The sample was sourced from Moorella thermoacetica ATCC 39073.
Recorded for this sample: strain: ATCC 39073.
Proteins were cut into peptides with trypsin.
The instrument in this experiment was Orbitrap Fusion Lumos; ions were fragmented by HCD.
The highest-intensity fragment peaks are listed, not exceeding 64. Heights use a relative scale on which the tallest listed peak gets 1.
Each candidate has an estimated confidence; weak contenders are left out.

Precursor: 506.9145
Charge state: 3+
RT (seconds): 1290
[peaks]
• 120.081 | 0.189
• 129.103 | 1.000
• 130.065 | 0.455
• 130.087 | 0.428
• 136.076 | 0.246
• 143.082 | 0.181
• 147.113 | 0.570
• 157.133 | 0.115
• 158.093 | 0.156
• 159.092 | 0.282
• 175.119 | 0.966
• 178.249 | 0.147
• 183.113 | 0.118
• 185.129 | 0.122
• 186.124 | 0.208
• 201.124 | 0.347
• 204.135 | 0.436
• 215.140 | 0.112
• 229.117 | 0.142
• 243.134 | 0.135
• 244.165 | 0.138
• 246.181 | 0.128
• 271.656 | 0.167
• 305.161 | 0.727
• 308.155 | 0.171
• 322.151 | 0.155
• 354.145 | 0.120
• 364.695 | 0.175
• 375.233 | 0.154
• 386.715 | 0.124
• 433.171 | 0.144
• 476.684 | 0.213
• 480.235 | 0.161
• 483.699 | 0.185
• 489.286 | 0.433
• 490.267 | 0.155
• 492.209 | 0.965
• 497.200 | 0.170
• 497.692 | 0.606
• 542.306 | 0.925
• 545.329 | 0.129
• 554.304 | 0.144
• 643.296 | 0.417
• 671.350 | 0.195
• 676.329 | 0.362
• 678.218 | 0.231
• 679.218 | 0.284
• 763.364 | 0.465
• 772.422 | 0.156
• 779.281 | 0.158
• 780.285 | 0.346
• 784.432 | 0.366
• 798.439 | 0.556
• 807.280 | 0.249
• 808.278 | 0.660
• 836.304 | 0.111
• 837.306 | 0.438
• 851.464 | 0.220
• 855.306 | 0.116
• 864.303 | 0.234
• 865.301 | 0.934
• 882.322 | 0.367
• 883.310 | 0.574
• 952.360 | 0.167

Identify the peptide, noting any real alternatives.
HRGEYISGEDLSR
Chance of being right: 99%

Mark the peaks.
136.08 (Imm-Y), 158.09 (y1-NH3), 175.12 (y1), 322.15 (b5++), 375.23 (y3), 480.24 (b4), 490.27 (y4), 643.30 (b5), 676.33 (y6), 763.36 (y7)

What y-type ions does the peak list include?
y1, y3, y4, y6 and y7.

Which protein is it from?
Bifunctional ligase/repressor BirA (birA, Q2RM58), residues 17 to 29; number of other genes with the same peptide: 1.